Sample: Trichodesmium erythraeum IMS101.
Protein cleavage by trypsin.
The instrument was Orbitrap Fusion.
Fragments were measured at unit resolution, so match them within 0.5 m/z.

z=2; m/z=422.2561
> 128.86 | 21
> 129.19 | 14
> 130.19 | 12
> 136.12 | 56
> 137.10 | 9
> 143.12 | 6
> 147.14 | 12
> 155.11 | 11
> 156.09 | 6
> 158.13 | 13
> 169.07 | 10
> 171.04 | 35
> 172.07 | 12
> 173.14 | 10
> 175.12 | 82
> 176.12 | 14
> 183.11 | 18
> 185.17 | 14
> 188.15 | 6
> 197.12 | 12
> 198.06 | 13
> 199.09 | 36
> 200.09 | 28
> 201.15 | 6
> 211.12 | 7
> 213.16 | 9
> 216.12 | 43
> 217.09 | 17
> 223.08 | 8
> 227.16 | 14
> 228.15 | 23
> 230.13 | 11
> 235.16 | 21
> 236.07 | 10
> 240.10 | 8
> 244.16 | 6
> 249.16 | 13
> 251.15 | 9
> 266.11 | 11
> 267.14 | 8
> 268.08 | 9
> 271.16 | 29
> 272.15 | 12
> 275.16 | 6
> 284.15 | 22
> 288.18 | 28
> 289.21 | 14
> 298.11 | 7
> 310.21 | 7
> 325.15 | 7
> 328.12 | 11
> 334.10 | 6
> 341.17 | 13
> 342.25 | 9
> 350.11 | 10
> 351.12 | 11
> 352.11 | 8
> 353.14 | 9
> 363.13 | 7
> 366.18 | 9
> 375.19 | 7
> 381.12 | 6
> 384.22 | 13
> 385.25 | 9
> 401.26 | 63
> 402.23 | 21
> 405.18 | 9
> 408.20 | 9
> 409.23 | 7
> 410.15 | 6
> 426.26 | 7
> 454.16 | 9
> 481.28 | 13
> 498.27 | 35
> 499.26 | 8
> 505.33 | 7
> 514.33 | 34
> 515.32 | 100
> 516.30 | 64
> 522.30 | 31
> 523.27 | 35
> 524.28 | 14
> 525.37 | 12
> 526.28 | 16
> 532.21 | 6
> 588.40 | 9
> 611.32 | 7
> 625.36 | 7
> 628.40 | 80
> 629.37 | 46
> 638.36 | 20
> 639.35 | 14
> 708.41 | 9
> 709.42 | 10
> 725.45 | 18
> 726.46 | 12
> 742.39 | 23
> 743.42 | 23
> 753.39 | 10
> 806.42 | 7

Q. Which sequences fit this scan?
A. TNINLLR
Estimated probability: 0.99
Could also be: none

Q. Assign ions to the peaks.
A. y_1-NH3+ (158.13), y_1+ (175.12), a_2+ (188.15), b_2-H2O+ (198.06), b_2-NH3+ (199.09), b_2+ (216.12), y_2-NH3+ (271.16), y_2+ (288.18), y_3-NH3+ (384.22), y_3+ (401.26), y_3+ 13C (402.23), b_4-NH3+ (426.26), y_4+ (515.32), y_5-NH3+ (611.32), y_5+ (628.40), y_6-NH3+ (725.45), y_6+ (742.39)

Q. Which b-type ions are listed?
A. b2.

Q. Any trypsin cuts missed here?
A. No missed cleavages.

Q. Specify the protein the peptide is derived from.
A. NmrA-like (Tery_3162, Q10ZN4), residues 230 to 236.